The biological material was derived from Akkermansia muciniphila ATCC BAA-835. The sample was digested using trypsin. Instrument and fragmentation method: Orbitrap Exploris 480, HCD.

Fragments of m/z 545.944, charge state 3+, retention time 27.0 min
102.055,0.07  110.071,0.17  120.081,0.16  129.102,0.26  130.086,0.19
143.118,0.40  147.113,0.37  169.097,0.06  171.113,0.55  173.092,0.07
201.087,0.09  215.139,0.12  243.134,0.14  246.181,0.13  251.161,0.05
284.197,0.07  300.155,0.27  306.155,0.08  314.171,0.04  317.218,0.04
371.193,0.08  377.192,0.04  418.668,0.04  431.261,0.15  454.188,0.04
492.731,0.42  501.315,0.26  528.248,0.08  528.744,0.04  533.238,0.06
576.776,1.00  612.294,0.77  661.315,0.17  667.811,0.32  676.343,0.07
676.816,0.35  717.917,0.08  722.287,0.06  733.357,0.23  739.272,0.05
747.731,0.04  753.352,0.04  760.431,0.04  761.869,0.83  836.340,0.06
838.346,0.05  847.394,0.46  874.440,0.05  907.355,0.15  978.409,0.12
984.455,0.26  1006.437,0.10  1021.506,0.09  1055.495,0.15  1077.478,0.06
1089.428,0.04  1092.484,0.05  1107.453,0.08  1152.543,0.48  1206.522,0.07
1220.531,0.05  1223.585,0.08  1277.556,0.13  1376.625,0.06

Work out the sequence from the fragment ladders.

With a charge of 3+, the precursor at m/z 545.944 amounts to 1634.810 Da as a neutral molecule.

Starting from water plus a proton (19.018), the y series reads from the C-terminus:
y1 147.113: +128.095 = K
y2 246.181: +99.068 = V
y3 317.218: +71.037 = A
y4 431.261: +114.043 = N
y6 661.315: +230.054 = perhaps D + D
y7 847.394: +186.079 = W
y8 984.455: +137.061 = H
y9 1055.495: +71.040 = A
y10 1152.543: +97.048 = P
y11 1223.585: +71.042 = A
What remains between the final y ion and the whole peptide (MH+)? 412.23 = an unread stretch

b series, read from the N-terminus, beginning at a proton (1.007):
b2 171.113: +170.106 = a gap that fits A + V, or G + L/I (order open)
b3 284.197: +113.084 = L/I

From b 284.197, y 1223.585 and the neutral mass: 129.04 = E

The steps fix [170.106]LEAPAHW[230.054]NAVK, where a mass stands for residues that they leave open. Leu and Ile weigh the same, so both are written L.

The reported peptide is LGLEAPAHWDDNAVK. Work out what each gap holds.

170.106 = LG (calculated 170.106)
230.054 = DD (calculated 230.054)
Calculated mass 1634.805 Da; observed 1634.810 Da.

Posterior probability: 99%
Peak assignments:
ion	m/z
y1	147.11
y2	246.18
y3	317.22
y4	431.26
y6	661.32
y7	847.39
y8	984.46
y8 2+	492.73
y9	1055.50
y9 2+	528.25
y10	1152.54
y10 2+	576.78
y11	1223.59
y11 2+	612.29
y12 2+	676.82
y13 2+	733.36
y14 2+	761.87
b2	171.11
b3	284.20
y1-H2O	129.10
y1-NH3	130.09
y12-H2O 2+	667.81
y14-NH3 2+	753.35
a2	143.12
internal-AP	169.10
internal-EA-CO	173.09
internal-EA	201.09
internal-LE-CO	215.14
internal-LE	243.13
internal-GLE	300.16
internal-PAH	306.16
internal-LEA	314.17
internal-GLEA	371.19
internal-APAH	377.19
internal-PAHWDD	722.29
imm. E	102.06
imm. H	110.07